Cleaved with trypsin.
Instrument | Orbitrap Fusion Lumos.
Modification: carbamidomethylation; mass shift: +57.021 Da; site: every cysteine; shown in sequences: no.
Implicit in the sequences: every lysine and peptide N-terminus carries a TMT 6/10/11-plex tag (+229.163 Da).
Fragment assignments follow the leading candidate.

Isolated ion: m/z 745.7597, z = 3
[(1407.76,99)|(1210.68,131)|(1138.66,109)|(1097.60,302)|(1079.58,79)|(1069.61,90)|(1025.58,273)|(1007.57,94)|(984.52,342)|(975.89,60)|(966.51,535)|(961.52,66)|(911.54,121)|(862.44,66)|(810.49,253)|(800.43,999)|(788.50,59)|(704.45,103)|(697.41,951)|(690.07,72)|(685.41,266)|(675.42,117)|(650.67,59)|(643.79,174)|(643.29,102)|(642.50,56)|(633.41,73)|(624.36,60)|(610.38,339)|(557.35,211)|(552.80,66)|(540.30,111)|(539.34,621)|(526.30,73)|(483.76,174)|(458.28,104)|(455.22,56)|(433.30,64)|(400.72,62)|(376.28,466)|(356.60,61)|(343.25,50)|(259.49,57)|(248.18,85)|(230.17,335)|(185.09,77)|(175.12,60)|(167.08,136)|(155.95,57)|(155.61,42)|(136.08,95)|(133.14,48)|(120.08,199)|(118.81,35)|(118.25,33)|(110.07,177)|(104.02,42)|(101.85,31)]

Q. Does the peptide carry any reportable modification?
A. No.

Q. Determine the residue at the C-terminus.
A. Lysine [K].

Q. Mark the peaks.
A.
- Y immonium, 136.08
- internal PS-18, 167.08
- internal PS, 185.09
- cleaved tag, 230.17
- y1, 376.28
- b2, 458.28
- y2, 539.34
- b3, 557.35
- y3, 610.38
- b4, 685.41
- y4, 697.41
- b5, 800.43
- y5, 810.49
- y6, 911.54
- b7-18, 966.51
- b7, 984.52
- y8-18, 1007.57
- y8, 1025.58
- a8, 1069.61
- b8-18, 1079.58
- b8, 1097.60
- y9, 1138.66
- b9, 1210.68
- b12-18, 1407.76

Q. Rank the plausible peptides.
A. DLVQDPSLLGGTISAYK
Reliability: high, 99%

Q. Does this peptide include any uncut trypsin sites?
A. Missed cleavages: none.

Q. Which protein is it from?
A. MoaB/Mog domain-containing protein (GPHN, A0ABI8A6I7), residues 41 to 57.